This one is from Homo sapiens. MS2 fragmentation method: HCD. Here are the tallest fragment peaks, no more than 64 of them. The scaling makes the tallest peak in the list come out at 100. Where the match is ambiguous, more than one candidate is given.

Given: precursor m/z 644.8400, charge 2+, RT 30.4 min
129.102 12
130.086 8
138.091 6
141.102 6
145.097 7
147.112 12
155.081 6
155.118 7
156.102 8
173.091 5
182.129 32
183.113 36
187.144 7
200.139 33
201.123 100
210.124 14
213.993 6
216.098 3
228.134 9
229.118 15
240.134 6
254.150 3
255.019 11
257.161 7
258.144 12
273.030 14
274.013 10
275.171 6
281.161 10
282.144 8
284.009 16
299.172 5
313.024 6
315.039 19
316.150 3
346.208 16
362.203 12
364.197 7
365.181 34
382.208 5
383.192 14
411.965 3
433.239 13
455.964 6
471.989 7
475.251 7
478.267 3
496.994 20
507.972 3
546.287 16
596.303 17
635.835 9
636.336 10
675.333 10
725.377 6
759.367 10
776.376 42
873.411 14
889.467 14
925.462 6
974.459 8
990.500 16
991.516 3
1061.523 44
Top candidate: QVATLTEAEAQK, very strong, 99%
Mods: none
Explained intensity: 36%
Backbone bonds with an ion: 10 of 11
From protein: Uncharacterized protein C8orf74 (C8orf74, Q6P047)
Position in protein: 167-178
Precursor neutral mass: 1287.665 Da
Order not fixed by the main ion series: Q1-V2
Assigned peaks: {"y1": 147.11, "y2": 275.17, "y3": 346.21, "y4": 475.25, "y5": 546.29, "y6": 675.33, "y7": 776.38, "y8": 889.47, "y9": 990.50, "b2": 228.13, "b3": 299.17, "y1-H2O": 129.10, "y1-NH3": 130.09, "y2-H2O": 257.16, "y2-NH3": 258.14, "b2-H2O": 210.12, "b3-H2O": 281.16, "b3-NH3": 282.14, "b4-H2O": 382.21, "b4-NH3": 383.19, "b7-H2O": 725.38, "b9-H2O": 925.46, "a2": 200.14, "p-H2O^2": 635.84, "p-H2O^2 iso1": 636.34}